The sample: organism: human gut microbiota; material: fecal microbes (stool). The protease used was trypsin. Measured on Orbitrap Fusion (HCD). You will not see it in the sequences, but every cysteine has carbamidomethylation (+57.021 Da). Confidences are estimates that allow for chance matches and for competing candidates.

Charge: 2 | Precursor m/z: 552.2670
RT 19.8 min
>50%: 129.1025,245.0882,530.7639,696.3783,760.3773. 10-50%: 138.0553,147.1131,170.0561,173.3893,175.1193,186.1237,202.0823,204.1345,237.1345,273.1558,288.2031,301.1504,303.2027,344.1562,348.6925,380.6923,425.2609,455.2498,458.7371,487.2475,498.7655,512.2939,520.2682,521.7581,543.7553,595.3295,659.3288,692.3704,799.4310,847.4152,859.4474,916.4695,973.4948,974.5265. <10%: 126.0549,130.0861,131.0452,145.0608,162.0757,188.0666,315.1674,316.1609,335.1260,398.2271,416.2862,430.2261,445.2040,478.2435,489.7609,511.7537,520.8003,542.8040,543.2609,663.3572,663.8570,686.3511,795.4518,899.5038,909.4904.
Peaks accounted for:
- y6, 760.3773
- b3, 245.0882
- y6-CH4SO, 696.3783
- y9++, 487.2475
- y4, 512.2939
- y6++, 380.6923
- y2, 288.2031
- y1, 175.1193
- y5, 659.3288
- y8++, 458.7371
- parent-CH4SO++, 520.2682
- y5-CH4SO, 595.3295
- parent-NH3++, 543.7553
- b2-H2O, 170.0561
- y9-CH4SO++, 455.2498
- b4, 344.1562
- y9, 973.4948
- y3, 425.2609
- y7, 859.4474
- y6-CH4SO++, 348.6925
- y8, 916.4695
- y7++, 430.2261
- a4, 316.1609
- y9-CH4SO, 909.4904
- b1, 131.0452
- y7-CH4SO++, 398.2271
- b5, 445.2040
- y7-CH4SO, 795.4518
- b2, 188.0666
- parent-H2O++, 543.2609
- internal GGVT, 315.1674
- y9-H2O++, 478.2435
Likeliest peptide: [Carbamyl]-SGGVTM[Oxidation]SHLR 90%
Monoisotopic mass: 1102.5189 Da; Precursor error: +0.5 ppm; Intensity explained: 60%; Cleavages seen: 9 of 9; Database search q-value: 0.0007; Measured neutral mass: 1102.519 Da; Residues whose order the peaks leave open: none